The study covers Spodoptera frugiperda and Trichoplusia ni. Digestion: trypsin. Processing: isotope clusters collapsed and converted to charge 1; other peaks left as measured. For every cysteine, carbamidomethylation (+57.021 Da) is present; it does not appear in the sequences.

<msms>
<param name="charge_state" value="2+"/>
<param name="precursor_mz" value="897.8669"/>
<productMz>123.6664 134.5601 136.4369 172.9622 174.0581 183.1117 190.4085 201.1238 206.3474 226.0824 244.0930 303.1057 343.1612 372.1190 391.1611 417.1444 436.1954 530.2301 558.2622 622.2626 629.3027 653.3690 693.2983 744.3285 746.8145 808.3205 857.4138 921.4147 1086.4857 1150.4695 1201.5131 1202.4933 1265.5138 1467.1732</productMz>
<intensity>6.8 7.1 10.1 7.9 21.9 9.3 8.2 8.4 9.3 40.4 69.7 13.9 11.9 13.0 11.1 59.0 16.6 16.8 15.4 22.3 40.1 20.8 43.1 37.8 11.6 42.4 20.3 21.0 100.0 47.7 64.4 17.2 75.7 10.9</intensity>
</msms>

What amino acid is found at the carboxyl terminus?
Arginine, symbol R.

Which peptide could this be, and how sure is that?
{"[Acetyl]-MENLDGGDIDAGENM[Oxidation]R": "firm, 99%"}

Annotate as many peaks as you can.
m/z 1086.4857: y11-CH4SO
m/z 1265.5138: y12
m/z 244.0930: internal-EN
m/z 1201.5131: y12-CH4SO
m/z 417.1444: b3
m/z 1150.4695: y11
m/z 693.2983: y6
m/z 808.3205: y7
m/z 226.0824: internal-EN-H2O
m/z 629.3027: y6-CH4SO
m/z 744.3285: y7-CH4SO
m/z 622.2626: y5
m/z 174.0581: b1
m/z 921.4147: y8
m/z 857.4138: y8-CH4SO
m/z 530.2301: b4
m/z 436.1954: y3
m/z 558.2622: y5-CH4SO
m/z 303.1057: b2
m/z 343.1612: internal-NLD
m/z 746.8145: y14++

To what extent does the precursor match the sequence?
The m/z calculates to 897.8671, so the error is -0.2 ppm.

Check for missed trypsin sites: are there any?
There are none.

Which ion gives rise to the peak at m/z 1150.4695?
The m/z 1150.4695 peak is y11, meaning the last 11 residues (GGDIDAGENMR), charge 1+.